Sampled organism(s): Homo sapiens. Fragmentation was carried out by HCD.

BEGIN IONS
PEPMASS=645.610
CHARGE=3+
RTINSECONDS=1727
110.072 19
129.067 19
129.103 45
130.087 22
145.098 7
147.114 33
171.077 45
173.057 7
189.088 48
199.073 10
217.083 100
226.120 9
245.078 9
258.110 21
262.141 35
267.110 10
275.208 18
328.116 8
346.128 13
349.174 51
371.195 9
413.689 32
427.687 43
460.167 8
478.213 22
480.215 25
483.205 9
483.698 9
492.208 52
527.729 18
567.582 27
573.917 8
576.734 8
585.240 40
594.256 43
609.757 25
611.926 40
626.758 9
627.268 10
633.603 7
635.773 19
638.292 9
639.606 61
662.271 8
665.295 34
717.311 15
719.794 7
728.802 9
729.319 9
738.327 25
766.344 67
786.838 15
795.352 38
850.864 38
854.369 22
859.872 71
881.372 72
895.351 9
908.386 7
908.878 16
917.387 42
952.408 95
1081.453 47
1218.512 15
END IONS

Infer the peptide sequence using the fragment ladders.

The precursor m/z of 645.610 at charge 3+ translates to a neutral mass of 1933.808 Da.

y ladder, read from the C-terminal end, beginning with water plus a proton (19.018):
y1 147.114: +128.096 = K
y2 262.141: +115.027 = D
y3 349.174: +87.033 = S
y4 480.215: +131.041 = M
y5 594.256: +114.041 = N
y6 665.295: +71.039 = A
y7 766.344: +101.049 = T
y8 881.372: +115.028 = D
y9 952.408: +71.036 = A
y10 1081.453: +129.045 = E
y11 1218.512: +137.059 = H
MH+ - last y ion: 716.30 = an unassigned stretch

b series from the N-terminal end, starting value H+ (1.007):
b2 217.083: +216.076 = a gap (could be D + T, or E + S, in either order)
b3 346.128: +129.045 = E
b4 460.167: +114.039 = N
b6 717.311: +257.144 = a gap (could be E + K, or R + T, in either order)
b7 854.369: +137.058 = H

Sequence with mass gaps: [216.076 Da]EN[257.144 Da]HEADTANMSDK.

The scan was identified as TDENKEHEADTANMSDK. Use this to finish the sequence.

- TD: calculated 216.075, observed 216.076
- KE: calculated 257.138, observed 257.144
Whole peptide: calculated 1933.796 Da, measured 1933.808.

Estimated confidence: near certain
What each peak is: 110.072 [immonium H], 129.103 [y1-H2O+], 130.087 [y1-NH3+], 147.114 [y1+], 189.088 [a2+], 199.073 [b2-H2O+], 217.083 [b2+], 245.078 [internal-DE], 262.141 [y2+], 267.110 [internal-EH], 328.116 [b3-H2O+], 346.128 [b3+], 349.174 [y3+], 427.687 [b7++], 460.167 [b4+], 480.215 [y4+], 483.205 [b8-H2O++], 483.698 [b8-NH3++], 492.208 [b8++], 527.729 [b9++], 576.734 [b10-NH3++], 585.240 [b10++], 594.256 [y5+], 609.757 [y11++], 611.926 [y16+++], 626.758 [b11-H2O++], 635.773 [b11++], 639.606 [precursor-H2O+++], 662.271 [b12-H2O++], 665.295 [y6+], 717.311 [b6+], 719.794 [b13-NH3++], 729.319 [y13-H2O++], 738.327 [y13++], 766.344 [y7+], 786.838 [y14-NH3++], 795.352 [y14++], 850.864 [y15-H2O++], 854.369 [b7+], 859.872 [y15++], 881.372 [y8+], 908.386 [y16-H2O++], 908.878 [y16-NH3++], 917.387 [y16++], 952.408 [y9+], 1081.453 [y10+], 1218.512 [y11+]